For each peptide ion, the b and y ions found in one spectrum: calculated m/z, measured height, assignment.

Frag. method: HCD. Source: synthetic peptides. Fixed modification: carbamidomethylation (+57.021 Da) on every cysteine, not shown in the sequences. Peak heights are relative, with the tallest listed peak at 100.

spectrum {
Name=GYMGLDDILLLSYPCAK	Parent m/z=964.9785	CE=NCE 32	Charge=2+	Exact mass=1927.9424
Peak m/z	Relative intensity	assignment
147.113	2	y1
218.150	4	y2
221.092	11	b2
352.133	5	b3
378.181	6	y3
409.154	9	b4
475.233	100	y4
522.238	4	b5
637.265	2	b6
638.297	25	y5
725.329	40	y6
752.292	3	b7
838.413	33	y7
865.376	6	b8
951.497	27	y8
978.460	5	b9
1064.581	32	y9
1091.544	2	b10
1177.665	6	y10
1292.692	8	y11
1407.719	15	y12
1520.803	3	y13
1577.824	7	y14
1708.865	1	y15
}

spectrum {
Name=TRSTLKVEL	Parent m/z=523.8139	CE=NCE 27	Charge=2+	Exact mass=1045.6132
Peak m/z	Relative intensity	assignment
132.102	8	y1
261.145	16	y2
344.211	8	b6^2+
360.213	12	y3
393.745	52	b7^2+
458.267	100	b8^2+
488.308	8	y4
559.320	44	b5
687.415	76	b6
786.483	72	b7
789.472	4	y7
}

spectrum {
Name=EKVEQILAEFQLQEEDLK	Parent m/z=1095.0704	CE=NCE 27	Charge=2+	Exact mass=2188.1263
Peak m/z	Relative intensity	assignment
147.113	12	y1
258.145	24	b2
260.197	76	y2
357.213	52	b3
375.224	28	y3
486.256	32	b4
504.266	28	y4
614.314	28	b5
633.309	40	y5
727.398	76	b6
761.368	40	y6
840.483	76	b7
874.452	40	y7
911.520	56	b8
965.476	12	b16^2+
1002.510	40	y8
1022.018	8	b17^2+
1030.549	8	y17^2+
1040.562	52	b9
1149.579	80	y9
1187.631	20	b10
1278.621	68	y10
1315.689	16	b11
1349.658	100	y11
1428.773	12	b12
1462.742	80	y12
1556.832	8	b13
1575.826	20	y13
1703.885	8	y14
1832.928	4	y15
1929.944	8	b16
1931.996	4	y16
}